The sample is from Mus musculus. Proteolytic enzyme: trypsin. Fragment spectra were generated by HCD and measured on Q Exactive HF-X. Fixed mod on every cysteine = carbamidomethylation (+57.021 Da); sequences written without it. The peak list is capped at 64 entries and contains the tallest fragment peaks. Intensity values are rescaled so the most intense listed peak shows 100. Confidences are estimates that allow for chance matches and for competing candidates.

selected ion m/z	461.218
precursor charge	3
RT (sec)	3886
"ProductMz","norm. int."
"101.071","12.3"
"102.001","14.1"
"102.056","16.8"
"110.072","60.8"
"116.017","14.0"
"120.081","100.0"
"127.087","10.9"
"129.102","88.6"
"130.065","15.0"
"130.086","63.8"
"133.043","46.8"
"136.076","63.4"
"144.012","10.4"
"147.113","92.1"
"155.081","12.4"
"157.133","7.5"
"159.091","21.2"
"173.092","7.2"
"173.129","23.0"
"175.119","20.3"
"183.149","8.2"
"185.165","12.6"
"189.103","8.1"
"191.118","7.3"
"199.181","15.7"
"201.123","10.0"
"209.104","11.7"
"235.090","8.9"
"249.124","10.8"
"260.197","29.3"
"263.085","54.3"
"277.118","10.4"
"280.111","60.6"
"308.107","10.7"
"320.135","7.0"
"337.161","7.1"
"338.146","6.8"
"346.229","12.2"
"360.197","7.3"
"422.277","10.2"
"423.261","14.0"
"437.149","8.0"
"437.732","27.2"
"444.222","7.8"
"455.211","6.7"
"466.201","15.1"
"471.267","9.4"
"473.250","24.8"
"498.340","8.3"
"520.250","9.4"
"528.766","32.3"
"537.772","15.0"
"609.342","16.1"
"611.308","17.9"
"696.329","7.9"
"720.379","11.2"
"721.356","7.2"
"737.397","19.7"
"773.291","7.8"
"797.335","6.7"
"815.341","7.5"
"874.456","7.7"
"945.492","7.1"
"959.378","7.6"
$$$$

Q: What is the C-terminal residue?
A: K (lysine).

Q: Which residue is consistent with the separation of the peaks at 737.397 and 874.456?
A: It works out to 137.059, which fits histidine (H) (residue mass 137.059).

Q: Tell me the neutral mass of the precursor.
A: 1380.632 Da, from (m/z − 1.00728) × 3.

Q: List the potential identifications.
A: CFEAHQWYLK - 0.99

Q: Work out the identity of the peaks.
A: [(101.071, "Imm-Q"), (102.056, "Imm-E"), (110.072, "Imm-H"), (120.081, "Imm-F"), (129.102, "y1-18"), (130.086, "y1-17"), (133.043, "a1"), (136.076, "Imm-Y"), (147.113, "y1"), (159.091, "Imm-W"), (209.104, "internal AH"), (249.124, "internal FE-28"), (260.197, "y2"), (277.118, "internal FE"), (280.111, "a2"), (308.107, "b2"), (320.135, "internal EAH-18"), (337.161, "internal AHQ"), (338.146, "internal EAH"), (423.261, "y3"), (437.149, "b3"), (437.732, "y6^2"), (455.211, "parent-18^3"), (466.201, "internal EAHQ"), (473.250, "y7^2"), (528.766, "y8-18^2"), (537.772, "y8^2"), (609.342, "y4"), (611.308, "y9^2"), (737.397, "y5"), (874.456, "y6"), (945.492, "y7"), (959.378, "b7")]

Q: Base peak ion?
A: The ion Imm-F gives the peak at m/z 120.081; it corresponds to the immonium ion of phenylalanine.

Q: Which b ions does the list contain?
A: b2, b3 and b7.

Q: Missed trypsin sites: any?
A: It has none.